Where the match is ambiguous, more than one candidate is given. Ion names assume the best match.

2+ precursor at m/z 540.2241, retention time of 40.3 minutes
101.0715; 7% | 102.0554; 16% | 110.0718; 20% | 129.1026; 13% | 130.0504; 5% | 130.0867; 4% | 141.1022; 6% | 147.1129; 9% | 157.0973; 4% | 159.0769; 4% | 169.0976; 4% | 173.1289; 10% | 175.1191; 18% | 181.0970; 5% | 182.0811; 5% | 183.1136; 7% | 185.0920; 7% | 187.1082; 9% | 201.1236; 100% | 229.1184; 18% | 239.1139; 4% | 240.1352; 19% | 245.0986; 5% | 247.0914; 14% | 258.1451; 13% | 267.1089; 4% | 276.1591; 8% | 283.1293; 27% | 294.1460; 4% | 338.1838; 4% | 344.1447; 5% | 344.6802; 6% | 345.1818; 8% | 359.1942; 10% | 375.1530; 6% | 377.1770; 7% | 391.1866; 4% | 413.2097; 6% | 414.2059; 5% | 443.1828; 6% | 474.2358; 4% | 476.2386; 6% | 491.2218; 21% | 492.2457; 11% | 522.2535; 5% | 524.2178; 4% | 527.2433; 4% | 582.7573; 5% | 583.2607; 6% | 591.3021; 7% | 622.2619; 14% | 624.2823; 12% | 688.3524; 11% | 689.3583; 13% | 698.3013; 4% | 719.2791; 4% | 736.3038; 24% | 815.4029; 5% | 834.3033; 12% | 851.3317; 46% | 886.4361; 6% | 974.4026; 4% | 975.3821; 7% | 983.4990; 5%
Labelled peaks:
y1 +R 175.1191
y3 +SD 377.1770
y4 +N 491.2218
y5 +M 622.2619
y6 +N 736.3038
y7 +D 851.3317
b2 +DL 229.1184
b3 +D 344.1447
y6-NH3 719.2791
y7-NH3 834.3033
a2 201.1236
Rank 1: DLDNMNSDR - near certain
Mods: none
Calculated mass: 1078.4349 Da
Mass error: -1.2 ppm
Share of listed intensity explained: 40%
Backbone bonds with an ion: 6 of 8
Order not fixed by the main ion series: D1-L2, S7-D8

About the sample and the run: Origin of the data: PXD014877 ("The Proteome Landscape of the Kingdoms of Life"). Conditions of this sample: organism: Gallus gallus; fraction: high-pH fraction 7. Digestion enzyme: trypsin. Instrument and fragmentation method: Q Exactive, HCD.